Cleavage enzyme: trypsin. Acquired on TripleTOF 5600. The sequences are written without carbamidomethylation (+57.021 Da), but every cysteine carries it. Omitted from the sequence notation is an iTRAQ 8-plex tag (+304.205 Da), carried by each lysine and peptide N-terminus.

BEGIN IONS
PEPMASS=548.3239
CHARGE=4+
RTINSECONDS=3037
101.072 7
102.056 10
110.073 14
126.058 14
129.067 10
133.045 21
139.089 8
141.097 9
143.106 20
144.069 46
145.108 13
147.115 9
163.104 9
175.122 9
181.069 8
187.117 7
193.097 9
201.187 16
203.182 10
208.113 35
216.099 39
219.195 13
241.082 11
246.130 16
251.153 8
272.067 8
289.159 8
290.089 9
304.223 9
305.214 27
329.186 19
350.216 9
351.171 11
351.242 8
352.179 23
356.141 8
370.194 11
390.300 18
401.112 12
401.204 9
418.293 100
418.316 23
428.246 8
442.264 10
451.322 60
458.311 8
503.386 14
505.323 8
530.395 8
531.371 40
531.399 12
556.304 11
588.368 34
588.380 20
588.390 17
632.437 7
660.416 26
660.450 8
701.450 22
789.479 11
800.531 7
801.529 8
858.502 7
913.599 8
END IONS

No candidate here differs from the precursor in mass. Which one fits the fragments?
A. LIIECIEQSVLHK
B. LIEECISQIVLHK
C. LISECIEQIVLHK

Candidate B.

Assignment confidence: firm, 99%
Ions assigned: E immonium = 102.056 | H immonium = 110.073 | y5^3 = 305.214 | internal-VLH = 350.216 | a1 = 390.300 | b1 = 418.293 | internal-SQIV = 428.246 | internal-ISQI = 442.264 | y1 = 451.322 | a2 = 503.386 | b2 = 531.371 | y2 = 588.380 | a3 = 632.437 | b3 = 660.416 | y3 = 701.450 | b4 = 789.479 | y4 = 800.531 | y5 = 913.599